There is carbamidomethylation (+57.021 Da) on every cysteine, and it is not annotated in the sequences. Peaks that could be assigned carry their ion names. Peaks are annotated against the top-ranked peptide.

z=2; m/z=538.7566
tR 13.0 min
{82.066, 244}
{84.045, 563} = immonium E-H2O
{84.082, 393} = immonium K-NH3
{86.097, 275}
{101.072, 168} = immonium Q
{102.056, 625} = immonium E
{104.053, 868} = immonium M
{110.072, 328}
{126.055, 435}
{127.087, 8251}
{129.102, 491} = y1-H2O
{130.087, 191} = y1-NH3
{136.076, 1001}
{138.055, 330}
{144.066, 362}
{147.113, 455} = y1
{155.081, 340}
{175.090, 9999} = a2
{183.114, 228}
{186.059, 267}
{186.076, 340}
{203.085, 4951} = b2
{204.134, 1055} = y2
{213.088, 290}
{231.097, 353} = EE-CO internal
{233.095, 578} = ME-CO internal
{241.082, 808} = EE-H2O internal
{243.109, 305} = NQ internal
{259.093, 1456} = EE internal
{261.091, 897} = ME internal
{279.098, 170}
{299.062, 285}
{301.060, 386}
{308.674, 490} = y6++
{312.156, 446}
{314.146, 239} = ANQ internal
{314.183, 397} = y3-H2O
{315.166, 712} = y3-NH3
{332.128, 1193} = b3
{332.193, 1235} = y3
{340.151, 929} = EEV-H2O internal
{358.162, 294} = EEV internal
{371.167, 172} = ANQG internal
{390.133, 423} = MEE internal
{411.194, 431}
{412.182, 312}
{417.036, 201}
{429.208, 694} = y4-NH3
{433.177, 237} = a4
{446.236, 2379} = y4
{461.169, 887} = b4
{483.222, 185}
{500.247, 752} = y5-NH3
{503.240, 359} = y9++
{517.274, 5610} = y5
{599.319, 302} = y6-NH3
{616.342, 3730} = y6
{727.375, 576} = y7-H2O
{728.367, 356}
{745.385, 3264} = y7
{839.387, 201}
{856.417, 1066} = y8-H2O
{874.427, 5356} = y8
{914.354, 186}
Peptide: AMEEVANQGK (0.99)
Modified residues: none
Calculated monoisotopic mass: 1075.4968 Da
Error: +1.7 ppm
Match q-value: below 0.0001
Protein match: Phosphoglycerate mutase (NEZAVI_LOCUS536, A0A9P0E643)

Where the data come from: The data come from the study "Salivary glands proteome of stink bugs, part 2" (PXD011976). Biological source: Nezara viridula. Conditions of this sample: material: salivary glands; sex and stage: mature female; extract: soluble protein extract, trypsin digest. Digestion was done with trypsin. Instrument | Q Exactive Plus.